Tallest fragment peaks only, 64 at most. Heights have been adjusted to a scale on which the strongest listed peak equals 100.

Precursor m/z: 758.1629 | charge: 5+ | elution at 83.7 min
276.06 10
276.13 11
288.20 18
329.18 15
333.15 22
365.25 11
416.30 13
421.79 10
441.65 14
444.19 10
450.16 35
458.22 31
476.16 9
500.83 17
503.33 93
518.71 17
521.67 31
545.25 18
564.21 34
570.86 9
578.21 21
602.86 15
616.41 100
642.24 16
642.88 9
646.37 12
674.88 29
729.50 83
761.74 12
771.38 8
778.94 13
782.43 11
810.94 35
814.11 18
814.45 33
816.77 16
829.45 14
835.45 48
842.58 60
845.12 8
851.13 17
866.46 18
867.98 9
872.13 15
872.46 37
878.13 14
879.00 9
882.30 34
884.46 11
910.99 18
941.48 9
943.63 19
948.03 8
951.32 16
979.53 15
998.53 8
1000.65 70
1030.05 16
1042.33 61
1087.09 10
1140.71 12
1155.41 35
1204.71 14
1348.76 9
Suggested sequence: KEAESC[Cysteinyl]DC[Carbamidomethyl]LQGFQLTHSLGGGTGSGM[Oxidation]GTLLISKIR
P(correct): 0.45
Runners-up: KEAESC[Cysteinyl]DC[Carbamidomethyl]LQGFQLTHSLGGGTGSGM[Oxidation]GTLLLSKIR (prob. 0.45)
Peak labels (top candidate): {"276.06": "int DC[Carbamidomethyl]", "276.13": "int FQ", "288.20": "y2", "329.18": "b3", "333.15": "int QGF", "365.25": "y6++", "416.30": "y3", "421.79": "y7++", "441.65": "b7++", "458.22": "b4", "500.83": "y9++", "503.33": "y4", "521.67": "b8++", "545.25": "b5", "570.86": "y11-CH4SO++", "578.21": "b9++", "602.86": "y11++", "616.41": "y5", "642.24": "b10++", "642.88": "y13-CH4SO++", "646.37": "y12++", "674.88": "y13++", "729.50": "y6", "778.94": "y17-CH4SO++", "782.43": "y16++", "810.94": "y17++", "835.45": "y25+++", "842.58": "y7", "878.13": "y26+++", "879.00": "y19-CH4SO++", "882.30": "b7", "910.99": "y19++", "943.63": "y8", "979.53": "y20++", "1000.65": "y9", "1030.05": "y21++", "1042.33": "b8", "1140.71": "y11-CH4SO", "1155.41": "b9", "1204.71": "y11", "1348.76": "y13"}

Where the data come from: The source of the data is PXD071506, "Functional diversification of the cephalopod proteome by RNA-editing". The study's record names Homo sapiens and Doryteuthis pealeii. Digestion protease: trypsin. Fragment spectra were generated by HCD and measured on Orbitrap Exploris 480.